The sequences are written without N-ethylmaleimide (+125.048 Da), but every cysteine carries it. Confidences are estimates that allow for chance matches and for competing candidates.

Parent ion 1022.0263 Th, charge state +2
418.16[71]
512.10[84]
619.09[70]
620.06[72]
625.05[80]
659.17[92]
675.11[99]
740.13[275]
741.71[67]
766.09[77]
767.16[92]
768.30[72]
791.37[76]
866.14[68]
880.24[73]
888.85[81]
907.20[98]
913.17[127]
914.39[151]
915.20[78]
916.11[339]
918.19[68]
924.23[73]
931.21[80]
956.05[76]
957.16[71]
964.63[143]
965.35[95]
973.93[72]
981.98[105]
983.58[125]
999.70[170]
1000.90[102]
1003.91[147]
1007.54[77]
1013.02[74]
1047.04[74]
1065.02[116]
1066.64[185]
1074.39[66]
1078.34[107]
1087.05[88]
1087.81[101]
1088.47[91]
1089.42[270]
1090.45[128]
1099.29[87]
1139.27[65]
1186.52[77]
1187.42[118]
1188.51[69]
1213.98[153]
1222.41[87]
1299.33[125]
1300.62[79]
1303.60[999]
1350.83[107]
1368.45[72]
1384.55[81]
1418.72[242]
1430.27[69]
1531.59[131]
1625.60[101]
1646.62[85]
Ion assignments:
418.16: y4
675.11: y7
907.20: y9
1078.34: y11
1303.60: y13
1418.72: y14
1531.59: y15
766.09: y15^2+
1646.62: y16
880.24: y17^2+
916.11: y18^2+
512.10: b5
625.05: b6
740.13: b7
965.35: b9
1368.45: b13
1625.60: b16
1013.02: p-H2O^2+
Call: VLALDLDPQGNMTSGLGVDK, near certain, 99%
PTMs: none; Monoisotopic mass: 2042.0354 Da; Precursor error: +1.3 ppm; Neutral mass: 2042.038 Da

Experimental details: Protease: trypsin. MS/MS on Orbitrap Fusion Lumos, fragmentation by CID. Fragments were measured at unit resolution, so match them within 0.5 m/z.